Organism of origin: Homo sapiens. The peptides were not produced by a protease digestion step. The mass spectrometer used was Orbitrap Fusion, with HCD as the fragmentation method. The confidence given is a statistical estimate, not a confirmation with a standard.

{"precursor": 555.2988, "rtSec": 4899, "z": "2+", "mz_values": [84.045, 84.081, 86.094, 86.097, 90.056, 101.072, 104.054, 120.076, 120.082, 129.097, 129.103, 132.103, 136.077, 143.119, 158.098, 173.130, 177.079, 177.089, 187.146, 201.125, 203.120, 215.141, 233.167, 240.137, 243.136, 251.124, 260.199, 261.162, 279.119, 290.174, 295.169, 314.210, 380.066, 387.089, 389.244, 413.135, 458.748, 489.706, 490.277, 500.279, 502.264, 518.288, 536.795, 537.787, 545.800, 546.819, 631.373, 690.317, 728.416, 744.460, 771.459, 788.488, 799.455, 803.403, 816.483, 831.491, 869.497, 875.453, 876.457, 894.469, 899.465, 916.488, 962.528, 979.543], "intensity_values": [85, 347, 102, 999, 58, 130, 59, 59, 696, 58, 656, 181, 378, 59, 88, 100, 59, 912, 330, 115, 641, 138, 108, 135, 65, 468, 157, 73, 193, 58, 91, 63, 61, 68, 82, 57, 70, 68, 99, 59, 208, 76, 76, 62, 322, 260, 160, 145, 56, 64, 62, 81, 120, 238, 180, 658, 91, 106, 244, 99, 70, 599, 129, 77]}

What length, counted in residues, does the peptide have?
The peptide has 9 residues.

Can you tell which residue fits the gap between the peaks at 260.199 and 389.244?
A residue mass of 129.043, that of glutamate (E), matches the observed gap of 129.045.

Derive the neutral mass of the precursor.
The value is 1108.583 Da, the product of (m/z − 1.00728) and 2.

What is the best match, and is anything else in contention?
* FMSLLEEKL, firm, 99%

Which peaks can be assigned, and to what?
immonium L/I at 86.097 | immonium F at 120.082 | y7 at 831.491 | a2 at 251.124 | immonium K-NH3 at 84.081 | b2 at 279.119 | y1 at 132.103 | y5 at 631.373 | y2 at 260.199 | y8 at 962.528 | immonium E-H2O at 84.045 | y3 at 389.244 | y4 at 518.288 | y6 at 744.460 | int(SLL) at 314.210 | y4-H2O at 500.279 | immonium M at 104.054

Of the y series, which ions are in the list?
y1, y2, y3, y4, y5, y6, y7 and y8.